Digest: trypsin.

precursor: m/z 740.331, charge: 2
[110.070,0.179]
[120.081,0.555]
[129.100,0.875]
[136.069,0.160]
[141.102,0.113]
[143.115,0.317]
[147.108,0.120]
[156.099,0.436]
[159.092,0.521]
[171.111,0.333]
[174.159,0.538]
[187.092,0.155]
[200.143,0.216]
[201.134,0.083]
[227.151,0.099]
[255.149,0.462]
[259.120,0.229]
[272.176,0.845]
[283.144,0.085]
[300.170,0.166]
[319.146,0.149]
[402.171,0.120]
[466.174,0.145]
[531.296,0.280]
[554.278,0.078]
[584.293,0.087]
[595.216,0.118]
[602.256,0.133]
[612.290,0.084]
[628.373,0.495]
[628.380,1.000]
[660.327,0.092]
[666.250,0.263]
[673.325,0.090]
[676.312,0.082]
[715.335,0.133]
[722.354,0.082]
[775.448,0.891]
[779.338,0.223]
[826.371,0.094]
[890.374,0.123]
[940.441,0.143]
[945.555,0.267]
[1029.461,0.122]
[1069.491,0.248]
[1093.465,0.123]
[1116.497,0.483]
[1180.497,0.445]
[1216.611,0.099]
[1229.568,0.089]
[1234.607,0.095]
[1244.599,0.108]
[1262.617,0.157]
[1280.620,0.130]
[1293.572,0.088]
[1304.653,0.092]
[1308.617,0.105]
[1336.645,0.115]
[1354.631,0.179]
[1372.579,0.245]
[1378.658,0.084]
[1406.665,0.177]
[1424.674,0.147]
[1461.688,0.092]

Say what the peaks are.
Imm-H at 110.070, Imm-W at 159.092, a2 at 272.176, b2 at 300.170, y2 at 319.146, y3 at 466.174, y4 at 595.216, y5-CH4SO at 602.256, y5 at 666.250, y6-CH4SO at 715.335, y6 at 779.338, y7-NH3 at 890.374, y9-CH4SO at 1029.461, y9 at 1093.465, y10-CH4SO at 1116.497, y10 at 1180.497, y11 at 1293.572

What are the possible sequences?
* WLSGEQLAEM[Oxidation]YH 0.99

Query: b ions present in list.
b2.

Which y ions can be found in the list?
y2, y3, y4, y5, y6, y9, y10 and y11.

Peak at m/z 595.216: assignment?
That's y4 at m/z 595.216, in other words the last 4 residues (EMYH), charge 1+.